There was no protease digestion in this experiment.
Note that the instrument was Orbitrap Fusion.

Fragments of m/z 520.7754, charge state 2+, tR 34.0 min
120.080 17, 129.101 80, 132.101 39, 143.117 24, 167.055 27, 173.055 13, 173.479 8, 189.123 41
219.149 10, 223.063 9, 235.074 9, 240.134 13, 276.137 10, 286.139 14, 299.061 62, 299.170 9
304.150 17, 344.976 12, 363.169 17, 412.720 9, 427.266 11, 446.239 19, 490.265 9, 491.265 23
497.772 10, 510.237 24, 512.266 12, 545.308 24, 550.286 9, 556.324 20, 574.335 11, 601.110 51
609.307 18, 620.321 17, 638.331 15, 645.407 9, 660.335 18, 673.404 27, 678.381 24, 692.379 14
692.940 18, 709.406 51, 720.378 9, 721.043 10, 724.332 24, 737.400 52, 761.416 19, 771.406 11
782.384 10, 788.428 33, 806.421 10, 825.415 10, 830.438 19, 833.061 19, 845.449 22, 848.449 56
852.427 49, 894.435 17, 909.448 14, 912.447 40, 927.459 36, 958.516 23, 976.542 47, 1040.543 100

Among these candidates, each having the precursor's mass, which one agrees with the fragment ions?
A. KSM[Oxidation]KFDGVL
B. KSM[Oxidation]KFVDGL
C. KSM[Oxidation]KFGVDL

Select B (KSM[Oxidation]KFVDGL).

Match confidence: 99%
Peak labels:
imm F: 120.080
y(1): 132.101
y(2): 189.123
y(3)-H2O: 286.139
b(3)-CH4SO: 299.170
y(3): 304.150
b(3): 363.169
b(4)-CH4SO: 427.266
int. KFVD: 490.265
b(4): 491.265
int. SM[Oxidation]KF: 510.237
p-NH3^2: 512.266
y(5): 550.286
b(5)-CH4SO: 574.335
b(5)-H2O: 620.321
b(5): 638.331
b(6)-CH4SO: 673.404
y(6): 678.381
a(6): 709.406
b(6)-NH3: 720.378
b(6): 737.400
y(7)-CH4SO: 761.416
b(7)-CH4SO: 788.428
y(7): 825.415
b(8)-CH4SO: 845.449
y(8)-CH4SO: 848.449
b(7): 852.427
y(8)-H2O: 894.435
b(8): 909.448
y(8): 912.447
p: 1040.543